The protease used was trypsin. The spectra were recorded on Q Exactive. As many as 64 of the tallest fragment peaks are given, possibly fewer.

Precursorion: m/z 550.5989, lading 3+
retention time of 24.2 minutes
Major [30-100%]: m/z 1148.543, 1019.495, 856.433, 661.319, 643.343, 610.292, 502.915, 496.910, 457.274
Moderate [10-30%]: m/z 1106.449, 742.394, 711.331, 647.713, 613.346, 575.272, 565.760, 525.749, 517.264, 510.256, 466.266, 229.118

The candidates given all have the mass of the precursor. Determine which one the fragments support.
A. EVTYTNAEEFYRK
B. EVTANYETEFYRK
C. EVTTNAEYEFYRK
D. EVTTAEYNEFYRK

D, namely EVTTAEYNEFYRK. Looking at matched b and y ions, we get 4 for A, 4 for B, 5 for C and 9 for D.

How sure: 99%
Assigned peaks:
1019.495  y7
856.433  y6
610.292  y9++
1148.543  y8
742.394  y5
613.346  y4
229.118  b2
510.256  y7++
565.760  y8-H2O++
711.331  y11++